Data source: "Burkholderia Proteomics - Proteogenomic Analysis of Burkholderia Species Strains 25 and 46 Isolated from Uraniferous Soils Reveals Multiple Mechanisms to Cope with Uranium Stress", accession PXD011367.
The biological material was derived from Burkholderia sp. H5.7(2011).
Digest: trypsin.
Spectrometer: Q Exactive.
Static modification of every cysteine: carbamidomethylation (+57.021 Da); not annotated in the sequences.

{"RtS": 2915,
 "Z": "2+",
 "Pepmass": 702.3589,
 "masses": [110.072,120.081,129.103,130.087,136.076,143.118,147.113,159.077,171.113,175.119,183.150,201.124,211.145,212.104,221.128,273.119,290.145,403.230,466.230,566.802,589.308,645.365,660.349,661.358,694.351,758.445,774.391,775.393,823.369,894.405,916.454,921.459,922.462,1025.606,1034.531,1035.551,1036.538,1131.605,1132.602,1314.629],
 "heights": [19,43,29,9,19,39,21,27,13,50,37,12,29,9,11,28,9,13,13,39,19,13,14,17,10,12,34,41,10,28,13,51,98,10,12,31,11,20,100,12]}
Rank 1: TGNPLFNAWLDR
Certainty: 0.99
Other possibilities: none in contention
PTMs: none
Formula: C64H94N18O18
Share of listed intensity explained: 31%
Bonds covered: 9 of 11
Fragment assignments:
mz,ion
120.08,immonium F
159.08,b2
175.12,y1
273.12,b3
290.15,y2
403.23,y3
466.23,b5-NH3
589.31,y4
660.35,y5
774.39,y6
921.46,y7
1131.61,y9